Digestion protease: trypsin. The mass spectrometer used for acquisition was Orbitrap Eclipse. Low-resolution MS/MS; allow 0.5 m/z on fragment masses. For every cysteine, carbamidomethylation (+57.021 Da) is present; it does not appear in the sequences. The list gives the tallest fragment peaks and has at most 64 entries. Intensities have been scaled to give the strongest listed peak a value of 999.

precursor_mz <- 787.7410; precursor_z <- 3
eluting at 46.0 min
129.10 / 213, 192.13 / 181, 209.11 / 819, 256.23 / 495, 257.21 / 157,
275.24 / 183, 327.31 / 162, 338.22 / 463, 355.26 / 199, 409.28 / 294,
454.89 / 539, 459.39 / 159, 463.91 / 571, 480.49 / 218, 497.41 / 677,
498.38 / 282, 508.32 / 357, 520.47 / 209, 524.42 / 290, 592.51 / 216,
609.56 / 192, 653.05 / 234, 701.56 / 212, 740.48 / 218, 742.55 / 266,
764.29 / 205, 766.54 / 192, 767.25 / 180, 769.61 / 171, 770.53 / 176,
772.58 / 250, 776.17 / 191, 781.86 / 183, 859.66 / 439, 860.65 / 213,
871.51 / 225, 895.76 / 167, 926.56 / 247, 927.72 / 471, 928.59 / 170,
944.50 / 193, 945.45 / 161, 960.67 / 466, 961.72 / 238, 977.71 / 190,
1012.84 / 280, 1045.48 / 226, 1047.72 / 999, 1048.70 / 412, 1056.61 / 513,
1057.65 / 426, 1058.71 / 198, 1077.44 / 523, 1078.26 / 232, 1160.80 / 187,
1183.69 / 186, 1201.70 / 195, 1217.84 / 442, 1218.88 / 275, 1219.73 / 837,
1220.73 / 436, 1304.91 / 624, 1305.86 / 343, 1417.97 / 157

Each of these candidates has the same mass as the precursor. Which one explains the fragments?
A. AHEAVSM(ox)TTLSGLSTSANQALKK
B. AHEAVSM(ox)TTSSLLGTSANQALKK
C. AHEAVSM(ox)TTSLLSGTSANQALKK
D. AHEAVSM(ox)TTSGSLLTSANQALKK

A, peptide AHEAVSM(ox)TTLSGLSTSANQALKK. The number of matched b and y ions is 26 for A, 17 for B, 19 for C and 17 for D.

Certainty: 99%
Ion assignments: 1047.72 -> y10+, 209.11 -> b2+, 1304.91 -> y13+, 1077.44 -> y21++, 927.72 -> y18++, 960.67 -> y9+, 338.22 -> b3+, 1217.84 -> y12+, 859.66 -> y8+, 1048.70 -> y10+ M+1, 508.32 -> b5+, 1305.86 -> y13+ M+1, 409.28 -> b4+, 524.42 -> y10++, 1012.84 -> y20++, 1218.88 -> y12+ M+1, 742.55 -> b7+, 772.58 -> y7+, 926.56 -> b9-H2O+, 961.72 -> y9+ M+1, 653.05 -> y13++, 592.51 -> b12-H2O++, 860.65 -> y8+ M+1, 701.56 -> y6+, 764.29 -> y22+++, 1201.70 -> b12+, 944.50 -> b9+, 609.56 -> y12++, 1160.80 -> y11+, 1183.69 -> b12-H2O+, 275.24 -> y2+, 781.86 -> precursor-H2O+++, 459.39 -> y4+, 1417.97 -> y14+